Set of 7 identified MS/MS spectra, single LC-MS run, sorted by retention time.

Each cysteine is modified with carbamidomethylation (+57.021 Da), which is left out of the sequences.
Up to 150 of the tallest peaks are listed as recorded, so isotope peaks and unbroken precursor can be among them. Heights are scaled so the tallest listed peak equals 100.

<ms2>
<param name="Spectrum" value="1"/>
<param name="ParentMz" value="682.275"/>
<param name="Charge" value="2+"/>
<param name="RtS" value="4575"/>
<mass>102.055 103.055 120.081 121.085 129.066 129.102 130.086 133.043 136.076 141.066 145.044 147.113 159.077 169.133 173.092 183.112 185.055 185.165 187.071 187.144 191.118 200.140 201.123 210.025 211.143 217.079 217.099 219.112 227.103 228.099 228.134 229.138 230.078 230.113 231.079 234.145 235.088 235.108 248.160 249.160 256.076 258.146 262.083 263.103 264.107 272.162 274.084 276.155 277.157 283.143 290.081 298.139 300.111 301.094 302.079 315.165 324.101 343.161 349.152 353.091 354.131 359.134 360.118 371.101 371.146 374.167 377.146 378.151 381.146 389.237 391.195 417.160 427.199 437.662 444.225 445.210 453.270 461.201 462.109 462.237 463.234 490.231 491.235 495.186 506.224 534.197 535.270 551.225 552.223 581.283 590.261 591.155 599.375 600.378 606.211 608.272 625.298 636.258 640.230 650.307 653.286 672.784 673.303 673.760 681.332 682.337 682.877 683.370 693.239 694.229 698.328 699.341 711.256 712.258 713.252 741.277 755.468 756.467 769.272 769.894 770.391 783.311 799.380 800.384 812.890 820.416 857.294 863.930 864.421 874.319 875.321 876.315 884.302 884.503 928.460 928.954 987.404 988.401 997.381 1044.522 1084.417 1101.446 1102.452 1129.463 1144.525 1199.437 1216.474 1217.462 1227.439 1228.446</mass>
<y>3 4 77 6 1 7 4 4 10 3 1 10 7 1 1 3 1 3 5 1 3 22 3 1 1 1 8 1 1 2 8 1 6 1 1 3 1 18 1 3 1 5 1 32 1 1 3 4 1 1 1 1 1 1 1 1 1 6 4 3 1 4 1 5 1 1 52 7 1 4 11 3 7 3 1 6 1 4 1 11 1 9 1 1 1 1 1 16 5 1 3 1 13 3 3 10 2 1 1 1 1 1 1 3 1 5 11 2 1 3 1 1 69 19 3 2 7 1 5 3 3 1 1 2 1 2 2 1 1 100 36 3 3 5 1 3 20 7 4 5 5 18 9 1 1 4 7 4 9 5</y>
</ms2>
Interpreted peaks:
  102.055 Imm-E
  120.081 Imm-F
  121.085 Imm-F isotope
  133.043 Imm-C(cam)
  136.076 Imm-Y
  200.140 internal NL-CO
  217.079 y2-H2O
  228.134 internal NL
  229.138 internal NL isotope
  230.078 internal DN
  231.079 internal DN isotope
  235.108 a2
  249.160 internal LY-CO
  263.103 b2
  264.107 b2 isotope
  277.157 internal LY
  324.101 internal YC
  343.161 internal DNL
  349.152 a3
  359.134 b3-H2O
  360.118 b3-NH3
  374.167 y3-NH3
  377.146 b3
  378.151 b3 isotope
  391.195 y3
  437.662 y6++
  462.237 a4
  490.231 b4
  491.235 b4 isotope
  506.224 internal DNLY
  534.197 y4-NH3
  551.225 y4
  606.211 internal CCRE
  640.230 internal YCCR
  673.760 precursor-NH3++
  693.239 y5-H2O
  694.229 y5-NH3
  711.256 y5
  712.258 y5 isotope
  857.294 y6-NH3
  874.319 y6
  875.321 y6 isotope
  987.404 y7
  988.401 y7 isotope
  1084.417 y8-NH3
  1101.446 y8
  1102.452 y8 isotope
  1129.463 b8
  1199.437 y9-NH3
  1216.474 y9
Assignment: FDNLYCCRES - 0.99
Chemical formula: C56H82N16O20S2
Backbone bonds with an ion: 8 of 9
Precursor neutral mass: 1362.535 Da

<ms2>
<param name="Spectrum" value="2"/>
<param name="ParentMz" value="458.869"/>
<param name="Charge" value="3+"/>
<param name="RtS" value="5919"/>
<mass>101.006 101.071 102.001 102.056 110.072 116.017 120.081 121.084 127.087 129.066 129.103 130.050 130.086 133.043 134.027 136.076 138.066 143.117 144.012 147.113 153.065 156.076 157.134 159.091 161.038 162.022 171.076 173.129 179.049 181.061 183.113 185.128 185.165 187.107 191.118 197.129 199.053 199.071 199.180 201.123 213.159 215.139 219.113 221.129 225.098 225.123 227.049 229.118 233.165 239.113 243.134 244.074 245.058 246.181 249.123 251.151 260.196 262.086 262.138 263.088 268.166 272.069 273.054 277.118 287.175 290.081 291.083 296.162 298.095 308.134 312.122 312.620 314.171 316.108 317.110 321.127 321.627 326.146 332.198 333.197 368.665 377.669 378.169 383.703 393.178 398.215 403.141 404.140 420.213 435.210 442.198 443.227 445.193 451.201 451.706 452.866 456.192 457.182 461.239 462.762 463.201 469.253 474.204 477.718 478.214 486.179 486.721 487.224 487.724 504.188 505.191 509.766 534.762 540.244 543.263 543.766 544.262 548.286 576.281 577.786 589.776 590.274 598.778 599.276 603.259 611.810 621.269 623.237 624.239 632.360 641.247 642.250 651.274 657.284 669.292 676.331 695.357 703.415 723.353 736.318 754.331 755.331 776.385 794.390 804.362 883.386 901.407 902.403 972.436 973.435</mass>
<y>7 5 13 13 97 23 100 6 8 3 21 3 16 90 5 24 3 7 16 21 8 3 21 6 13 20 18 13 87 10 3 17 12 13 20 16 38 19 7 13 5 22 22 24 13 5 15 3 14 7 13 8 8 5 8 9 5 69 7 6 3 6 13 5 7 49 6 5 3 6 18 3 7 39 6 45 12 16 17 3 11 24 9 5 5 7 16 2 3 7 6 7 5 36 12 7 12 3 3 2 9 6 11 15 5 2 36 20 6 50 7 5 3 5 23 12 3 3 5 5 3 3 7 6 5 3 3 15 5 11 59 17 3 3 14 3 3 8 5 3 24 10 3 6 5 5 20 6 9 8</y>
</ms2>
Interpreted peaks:
  102.056 Imm-E
  110.072 Imm-H
  120.081 Imm-F
  121.084 Imm-F isotope
  133.043 a1
  157.134 internal LA-CO
  161.038 y1-H2O
  179.049 y1
  185.128 internal LA
  191.118 internal AF-CO
  215.139 internal EL-CO
  219.113 internal AF
  225.098 internal SH
  225.123 internal EL-H2O
  239.113 internal HT
  243.134 internal EL
  251.151 internal LH
  262.086 a2
  263.088 a2 isotope
  272.069 b2-H2O
  290.081 b2
  291.083 b2 isotope
  296.162 internal ELA-H2O
  298.095 y2-H2O
  308.134 internal HTS-H2O
  312.122 y5-H2O++
  314.171 internal ELA
  316.108 y2
  317.110 y2 isotope
  321.127 y5++
  321.627 y5++ isotope
  326.146 internal HTS
  332.198 internal LAF
  368.665 y6-H2O++
  377.669 y6++
  378.169 y6++ isotope
  403.141 y3
  404.140 y3 isotope
  442.198 y7-H2O++
  451.201 y7++
  451.706 y7++ isotope
  452.866 precursor-H2O+++
  456.192 b4-H2O
  461.239 internal ELAF
  469.253 internal AFLH
  474.204 b4
  477.718 y8-H2O++
  486.179 y4-H2O
  486.721 y8++
  487.224 y8++ isotope
  487.724 y8++ 2nd isotope
  504.188 y4
  505.191 y4 isotope
  543.263 y9++
  543.766 y9++ isotope
  589.776 b10-H2O++
  590.274 b10-H2O++ isotope
  598.778 b10++
  599.276 b10++ isotope
  603.259 b5-H2O
  621.269 b5
  623.237 y5-H2O
  624.239 y5-H2O isotope
  641.247 y5
  642.250 y5 isotope
  736.318 y6-H2O
  754.331 y6
  755.331 y6 isotope
  883.386 y7-H2O
  901.407 y7
  902.403 y7 isotope
  972.436 y8
  973.435 y8 isotope
Assignment: CELAFLHTSHC - 0.99
Chemical formula: C58H87N17O18S2
Backbone bonds with an ion: 9 of 10
Source protein: Methanethiol oxidase (SELENBP1, Q13228)
Precursor neutral mass: 1373.585 Da

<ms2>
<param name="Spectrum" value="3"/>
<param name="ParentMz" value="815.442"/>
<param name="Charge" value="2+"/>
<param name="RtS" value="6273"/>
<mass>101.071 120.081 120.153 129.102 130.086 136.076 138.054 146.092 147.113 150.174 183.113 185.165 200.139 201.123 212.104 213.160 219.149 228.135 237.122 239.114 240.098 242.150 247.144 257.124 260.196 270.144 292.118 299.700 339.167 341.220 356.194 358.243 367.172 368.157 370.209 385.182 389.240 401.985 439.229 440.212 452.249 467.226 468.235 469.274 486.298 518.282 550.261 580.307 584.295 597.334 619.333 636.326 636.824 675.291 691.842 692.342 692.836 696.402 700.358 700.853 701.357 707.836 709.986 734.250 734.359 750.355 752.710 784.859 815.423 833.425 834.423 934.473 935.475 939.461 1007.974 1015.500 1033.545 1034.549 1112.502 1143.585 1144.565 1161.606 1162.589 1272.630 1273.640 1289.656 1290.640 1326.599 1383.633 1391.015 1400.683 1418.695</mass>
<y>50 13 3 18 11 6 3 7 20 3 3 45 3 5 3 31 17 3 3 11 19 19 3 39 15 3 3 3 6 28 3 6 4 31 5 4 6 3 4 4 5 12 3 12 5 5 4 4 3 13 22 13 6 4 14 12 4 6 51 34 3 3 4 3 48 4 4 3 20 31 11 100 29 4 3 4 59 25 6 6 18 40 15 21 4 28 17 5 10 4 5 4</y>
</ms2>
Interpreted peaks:
  101.071 Imm-Q
  129.102 y1-H2O
  130.086 y1-NH3
  147.113 y1
  183.113 internal VT-H2O
  185.165 a2
  200.139 internal QV-CO
  201.123 internal VT
  213.160 b2
  228.135 internal QV
  242.150 internal LQ
  257.124 internal QQ
  260.196 y2
  341.220 b3
  356.194 internal QQV
  370.209 internal LQQ
  385.182 internal QQQ
  389.240 y3
  452.249 b4-NH3
  469.274 b4
  518.282 y4
  580.307 b5-NH3
  597.334 b5
  619.333 y5
  636.326 y11-H2O++
  636.824 y11-H2O++ isotope
  696.402 b6
  700.358 y12-H2O++
  734.359 y6
  833.425 y7
  834.423 y7 isotope
  934.473 y8
  935.475 y8 isotope
  1033.545 y9
  1034.549 y9 isotope
  1143.585 y10-H2O
  1144.565 y10-NH3
  1161.606 y10
  1272.630 y11-NH3
  1273.640 y11-NH3 isotope
  1289.656 y11
  1400.683 y12-NH3
Assignment: VLQQQVTVN[+0.9840]TEELK - 0.99
Chemical formula: C70H120N18O26
Backbone bonds with an ion: 12 of 13
Source protein: Keratin, type I cytoskeletal 20 (KRT20, P35900)
Precursor neutral mass: 1628.869 Da

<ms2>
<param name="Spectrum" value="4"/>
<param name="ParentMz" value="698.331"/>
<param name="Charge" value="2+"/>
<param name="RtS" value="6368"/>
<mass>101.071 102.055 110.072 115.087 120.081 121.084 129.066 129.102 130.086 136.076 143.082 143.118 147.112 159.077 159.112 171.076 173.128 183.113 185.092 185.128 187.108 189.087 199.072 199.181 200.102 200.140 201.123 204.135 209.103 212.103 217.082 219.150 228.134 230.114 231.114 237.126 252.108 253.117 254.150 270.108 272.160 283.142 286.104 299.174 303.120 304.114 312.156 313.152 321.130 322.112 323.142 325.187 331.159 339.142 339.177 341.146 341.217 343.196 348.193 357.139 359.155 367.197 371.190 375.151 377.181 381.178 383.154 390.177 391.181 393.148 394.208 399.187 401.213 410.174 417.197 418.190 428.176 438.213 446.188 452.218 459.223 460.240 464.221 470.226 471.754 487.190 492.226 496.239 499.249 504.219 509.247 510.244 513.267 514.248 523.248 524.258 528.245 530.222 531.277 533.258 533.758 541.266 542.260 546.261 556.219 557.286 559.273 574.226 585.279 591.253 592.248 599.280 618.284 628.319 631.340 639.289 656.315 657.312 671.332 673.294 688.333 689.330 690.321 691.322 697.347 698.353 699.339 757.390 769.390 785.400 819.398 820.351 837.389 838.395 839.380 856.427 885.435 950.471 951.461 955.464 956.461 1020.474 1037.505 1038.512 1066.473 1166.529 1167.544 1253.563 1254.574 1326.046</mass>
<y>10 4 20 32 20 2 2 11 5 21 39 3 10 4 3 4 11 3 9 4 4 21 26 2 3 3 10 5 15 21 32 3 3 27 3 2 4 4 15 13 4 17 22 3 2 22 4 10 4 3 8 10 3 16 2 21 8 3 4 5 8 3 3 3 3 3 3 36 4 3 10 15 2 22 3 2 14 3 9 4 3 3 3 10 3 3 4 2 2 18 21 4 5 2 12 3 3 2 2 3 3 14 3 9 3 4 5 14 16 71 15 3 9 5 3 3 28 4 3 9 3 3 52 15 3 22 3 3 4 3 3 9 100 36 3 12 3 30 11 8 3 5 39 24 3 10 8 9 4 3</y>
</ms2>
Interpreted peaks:
  102.055 Imm-E
  110.072 Imm-H
  115.087 a2
  120.081 Imm-F
  121.084 Imm-F isotope
  136.076 Imm-Y
  143.082 b2
  159.077 internal AS
  159.112 internal VS-CO
  173.128 internal SL-CO
  183.113 internal SL-H2O
  187.108 internal VS
  189.087 internal SE-CO
  199.072 internal SE-H2O
  201.123 internal SL
  209.103 internal HA
  212.103 b3-H2O
  217.082 internal SE
  230.114 b3
  252.108 internal NH
  253.117 y2
  286.104 internal SES-H2O
  304.114 internal SES
  321.130 internal SNH-H2O
  331.159 a4
  339.142 internal SNH
  341.146 b4-H2O
  348.193 internal SLF
  359.155 b4
  375.151 internal ASES
  390.177 y3
  391.181 y3 isotope
  417.197 internal SESL
  418.190 a5
  428.176 b5-H2O
  446.188 b5
  487.190 y4-NH3
  504.219 y4
  510.244 y9-H2O++
  531.277 a6
  541.266 b6-H2O
  559.273 b6
  574.226 y5-NH3
  591.253 y5
  599.280 b12-NH3++
  618.284 y11-H2O++
  673.294 y6-NH3
  688.333 b7-H2O
  689.330 precursor-H2O++
  690.321 y6
  691.322 y6 isotope
  837.389 y7
  838.395 y7 isotope
  950.471 y8
  1020.474 y9-NH3
  1037.505 y9
  1038.512 y9 isotope
Assignment: AASESLFVSNHAY - 0.99
Chemical formula: C62H90N16O21
Backbone bonds with an ion: 10 of 12
Source protein: Fructose-bisphosphate aldolase A (ALDOA, P04075)
Precursor neutral mass: 1394.647 Da

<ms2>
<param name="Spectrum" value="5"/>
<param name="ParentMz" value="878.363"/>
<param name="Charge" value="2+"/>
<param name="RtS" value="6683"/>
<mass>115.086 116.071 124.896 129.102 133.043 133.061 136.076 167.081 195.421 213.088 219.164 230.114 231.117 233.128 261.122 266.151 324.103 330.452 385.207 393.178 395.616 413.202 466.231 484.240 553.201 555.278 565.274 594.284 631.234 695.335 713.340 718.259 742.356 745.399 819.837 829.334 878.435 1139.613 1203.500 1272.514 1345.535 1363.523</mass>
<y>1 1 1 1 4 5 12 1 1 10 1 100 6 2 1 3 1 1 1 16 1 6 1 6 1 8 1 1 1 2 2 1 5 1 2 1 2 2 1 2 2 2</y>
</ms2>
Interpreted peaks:
  133.043 Imm-C(cam)
  133.061 y1
  136.076 Imm-Y
  167.081 b2-H2O
  213.088 y2-NH3
  230.114 y2
  231.117 y2 isotope
  233.128 internal YP-CO
  261.122 internal YP
  266.151 b3-H2O
  324.103 internal CY
  385.207 a4
  393.178 y3
  413.202 b4
  466.231 b5-H2O
  484.240 b5
  553.201 y4
  555.278 b6
  594.284 b7-H2O
  695.335 b8-H2O
  713.340 b8
  1203.500 b12
  1345.535 b13-H2O
  1363.523 b13
Assignment: PSVEAAGTGCCLCYPN - 0.99
Chemical formula: C71H110N20O26S3
Backbone bonds with an ion: 8 of 15
Source protein: Tetraspanin-15 (TSPAN15, O95858)
Precursor neutral mass: 1754.711 Da

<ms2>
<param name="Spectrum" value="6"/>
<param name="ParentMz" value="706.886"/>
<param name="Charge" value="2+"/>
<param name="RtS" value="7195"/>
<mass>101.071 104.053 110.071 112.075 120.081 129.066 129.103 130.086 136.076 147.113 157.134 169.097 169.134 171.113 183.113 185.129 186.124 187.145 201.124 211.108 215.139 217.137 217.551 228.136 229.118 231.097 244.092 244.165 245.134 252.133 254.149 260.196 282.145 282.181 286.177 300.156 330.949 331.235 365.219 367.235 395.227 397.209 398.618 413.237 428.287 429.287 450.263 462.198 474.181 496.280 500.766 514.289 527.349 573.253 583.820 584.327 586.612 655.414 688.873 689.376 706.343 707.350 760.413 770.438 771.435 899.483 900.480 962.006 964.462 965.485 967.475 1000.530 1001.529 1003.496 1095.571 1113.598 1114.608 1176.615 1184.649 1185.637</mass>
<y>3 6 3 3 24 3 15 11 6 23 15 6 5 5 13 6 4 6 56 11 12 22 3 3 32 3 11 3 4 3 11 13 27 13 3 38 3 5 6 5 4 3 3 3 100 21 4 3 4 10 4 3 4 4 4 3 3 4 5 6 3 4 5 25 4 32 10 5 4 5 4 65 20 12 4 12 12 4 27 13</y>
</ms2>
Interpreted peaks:
  101.071 Imm-Q
  129.103 y1-H2O
  130.086 y1-NH3
  147.113 y1
  157.134 internal AL-CO
  169.097 internal PA
  171.113 internal VA
  185.129 internal AL
  187.145 internal LT-CO
  201.124 a2
  211.108 b2-H2O
  215.139 internal LT
  228.136 internal QV
  229.118 b2
  231.097 internal TE
  244.092 internal DQ
  260.196 y2
  282.145 b3-H2O
  282.181 internal PAL
  286.177 internal ALT
  300.156 b3
  331.235 y3
  395.227 b4-H2O
  413.237 b4
  428.287 y4
  429.287 y4 isotope
  474.181 internal TEDQ
  496.280 b5-H2O
  500.766 y9++
  514.289 b5
  527.349 y5
  583.820 y11-H2O++
  584.327 y11-H2O++ isotope
  655.414 y6
  770.438 y7
  771.435 y7 isotope
  899.483 y8
  900.480 y8 isotope
  967.475 b9-H2O
  1000.530 y9
  1001.529 y9 isotope
  1113.598 y10
  1114.608 y10 isotope
  1184.649 y11
Assignment: EVALTEDQVPALK - 0.99
Chemical formula: C62H105N15O22
Backbone bonds with an ion: 11 of 12
Source protein: Microtubule-associated protein 4 (MAP4, P27816)
Precursor neutral mass: 1411.757 Da

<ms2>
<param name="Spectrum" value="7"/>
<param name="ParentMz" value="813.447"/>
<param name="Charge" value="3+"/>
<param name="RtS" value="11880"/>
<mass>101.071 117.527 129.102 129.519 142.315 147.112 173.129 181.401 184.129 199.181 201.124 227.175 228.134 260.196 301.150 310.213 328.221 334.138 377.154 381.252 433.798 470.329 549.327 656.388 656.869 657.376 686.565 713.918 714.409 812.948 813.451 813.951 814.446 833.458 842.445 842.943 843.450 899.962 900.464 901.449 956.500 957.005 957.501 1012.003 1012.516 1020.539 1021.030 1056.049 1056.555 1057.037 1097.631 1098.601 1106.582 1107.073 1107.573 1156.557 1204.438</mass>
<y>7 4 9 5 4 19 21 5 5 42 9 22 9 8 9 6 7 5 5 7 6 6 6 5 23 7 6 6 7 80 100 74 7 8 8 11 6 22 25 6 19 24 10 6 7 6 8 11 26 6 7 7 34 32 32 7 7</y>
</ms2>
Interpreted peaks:
  101.071 Imm-Q
  129.102 y1-H2O
  147.112 y1
  199.181 a2
  227.175 b2
  228.134 internal VQ
  301.150 internal TAQ
  310.213 b3-H2O
  328.221 b3
  381.252 b4-H2O
  549.327 y10++
  656.869 y13++
  657.376 y13++ isotope
  833.458 y16-H2O++
  842.445 y16++
  842.943 y16++ isotope
  843.450 y16++ 2nd isotope
  899.962 y17++
  900.464 y17++ isotope
  956.500 y18++
  957.005 y18++ isotope
  957.501 y18++ 2nd isotope
  1012.003 y19-NH3++
  1020.539 y19++
  1056.049 y20++
  1056.555 y20++ isotope
  1097.631 y10
  1106.582 y21++
Assignment: ILTAQLDEELGGTPVQSRVVQGK - 0.90
Chemical formula: C105H180N30O36
Backbone bonds with an ion: 9 of 22
Source protein: Gelsolin (GSN, P06396)
Precursor neutral mass: 2437.319 Da

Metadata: Sample origin: Homo sapiens. The sample: material: colorectal tissue, microdissected cells (FFPE); clinical group: adenoma. Fragmented using HCD.